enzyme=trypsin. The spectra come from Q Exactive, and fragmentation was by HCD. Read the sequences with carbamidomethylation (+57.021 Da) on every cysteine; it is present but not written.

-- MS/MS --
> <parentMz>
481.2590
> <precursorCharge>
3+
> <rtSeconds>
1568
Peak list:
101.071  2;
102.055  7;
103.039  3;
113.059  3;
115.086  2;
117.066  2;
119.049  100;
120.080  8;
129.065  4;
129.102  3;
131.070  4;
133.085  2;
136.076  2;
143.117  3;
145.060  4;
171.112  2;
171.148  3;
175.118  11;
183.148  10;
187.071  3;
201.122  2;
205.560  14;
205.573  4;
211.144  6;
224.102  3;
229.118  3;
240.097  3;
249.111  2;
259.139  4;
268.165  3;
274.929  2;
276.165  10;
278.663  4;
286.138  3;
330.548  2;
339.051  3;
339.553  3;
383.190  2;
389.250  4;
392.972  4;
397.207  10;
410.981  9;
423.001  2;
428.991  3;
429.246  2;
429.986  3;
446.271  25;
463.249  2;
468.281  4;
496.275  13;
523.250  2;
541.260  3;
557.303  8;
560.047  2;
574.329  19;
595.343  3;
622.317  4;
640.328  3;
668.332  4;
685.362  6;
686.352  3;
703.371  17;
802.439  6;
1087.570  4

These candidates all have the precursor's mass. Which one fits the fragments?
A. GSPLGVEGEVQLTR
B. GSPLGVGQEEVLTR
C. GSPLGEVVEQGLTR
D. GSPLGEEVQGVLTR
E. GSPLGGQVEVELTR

Option C, GSPLGEVVEQGLTR.

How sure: very strong
Fragment ions:
y1 175.118
y2 276.165
y3 389.250
y4 446.271
y5 574.329
y6 703.371
y7 802.439
y10 1087.570
b2 145.060
b6 541.260
b7 640.328
y2-NH3 259.139
y4-NH3 429.246
y5-NH3 557.303
y5-H2O²⁺ 278.663
y6-H2O 685.362
b3-H2O 224.102
b6-H2O 523.250
b7-H2O 622.317
a2 117.066
int. PLG 268.165
int. GEV 286.138
int. PLGE 397.207
int. PLGEV 496.275
int. PLGEVV 595.343
immonium Q 101.071
immonium E 102.055